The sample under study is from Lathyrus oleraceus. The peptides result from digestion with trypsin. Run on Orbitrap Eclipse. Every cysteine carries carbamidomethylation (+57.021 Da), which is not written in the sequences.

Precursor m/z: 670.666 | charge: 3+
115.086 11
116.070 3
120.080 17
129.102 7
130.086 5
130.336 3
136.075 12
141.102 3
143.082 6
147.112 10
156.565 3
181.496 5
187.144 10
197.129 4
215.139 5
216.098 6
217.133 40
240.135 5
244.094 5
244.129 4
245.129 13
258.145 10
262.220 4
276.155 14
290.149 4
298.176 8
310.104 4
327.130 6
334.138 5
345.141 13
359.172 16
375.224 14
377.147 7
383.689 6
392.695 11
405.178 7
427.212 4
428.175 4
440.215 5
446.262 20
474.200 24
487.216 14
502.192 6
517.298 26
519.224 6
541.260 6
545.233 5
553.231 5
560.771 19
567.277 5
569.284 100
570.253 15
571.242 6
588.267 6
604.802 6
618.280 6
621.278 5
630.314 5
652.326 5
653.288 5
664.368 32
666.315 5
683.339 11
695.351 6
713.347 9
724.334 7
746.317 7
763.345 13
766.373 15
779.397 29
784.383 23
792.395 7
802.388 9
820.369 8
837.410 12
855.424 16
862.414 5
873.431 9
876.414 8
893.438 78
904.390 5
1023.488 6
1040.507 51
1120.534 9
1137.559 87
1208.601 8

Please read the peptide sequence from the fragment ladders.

With m/z 670.666 and charge 3+, the precursor has a neutral mass of 2008.976 Da.

Starting from water plus a proton (19.018), the y series reads from the C-terminus:
y1 147.112: +128.094 = K
y2 276.155: +129.043 = E
y3 375.224: +99.069 = V
y4 446.262: +71.038 = A
y5 517.298: +71.036 = A
y6 664.368: +147.070 = F
y7 779.397: +115.029 = D
y8 893.438: +114.041 = N
y9 1040.507: +147.069 = F
y10 1137.559: +97.052 = P
y11 1208.601: +71.042 = A
From the last y ion to the intact peptide (MH+): 801.38 = a stretch that the mass alone does not identify

b series read N-terminus first; origin at a proton (1.007):
b2 143.082: +142.075 = a gap consistent with A + A
b3 244.129: +101.047 = T
b5 487.216: +243.087 = possibly D + Q, or E + N, or G + W
b6 588.267: +101.051 = T
b8 802.388: +214.121 = possibly L/I + T
b9 873.431: +71.043 = A

These steps get as far as <gap 142.075>T<gap 243.087>T<gap 214.121>APFNDFAAVEK, leaving the gaps open.

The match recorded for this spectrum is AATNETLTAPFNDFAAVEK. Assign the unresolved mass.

The gap of 142.075 is AA, calculated 142.074.
The gap of 243.087 is NE, calculated 243.086.
The gap of 214.121 is LT, calculated 214.132.
The peptide's calculated mass is 2008.974 Da.

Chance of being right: 0.99
Peak annotations:
m/z 147.112: y1
m/z 276.155: y2
m/z 375.224: y3
m/z 446.262: y4
m/z 517.298: y5
m/z 664.368: y6
m/z 779.397: y7
m/z 893.438: y8
m/z 1040.507: y9
m/z 1137.559: y10
m/z 569.284: y10++
m/z 1208.601: y11
m/z 604.802: y11++
m/z 143.082: b2
m/z 244.129: b3
m/z 487.216: b5
m/z 588.267: b6
m/z 802.388: b8
m/z 873.431: b9
m/z 129.102: y1-H2O
m/z 130.086: y1-NH3
m/z 258.145: y2-H2O
m/z 876.414: y8-NH3
m/z 1023.488: y9-NH3
m/z 1120.534: y10-NH3
m/z 560.771: y10-NH3++
m/z 570.253: b6-H2O
m/z 571.242: b6-NH3
m/z 683.339: b7-H2O
m/z 784.383: b8-H2O
m/z 855.424: b9-H2O
m/z 115.086: a2
m/z 187.144: int(TL-CO)
m/z 197.129: int(TL-H2O)
m/z 215.139: int(TL)
m/z 216.098: int(TN)
m/z 217.133: int(PF-CO)
m/z 244.094: int(NE)
m/z 245.129: int(PF)
m/z 290.149: int(FAA)
m/z 327.130: int(TNE-H2O)
m/z 334.138: int(DFA)
m/z 345.141: int(TNE)
m/z 359.172: int(PFN)
m/z 377.147: int(FND)
m/z 405.178: int(DFAA)
m/z 474.200: int(PFND)
m/z 120.080: imm. F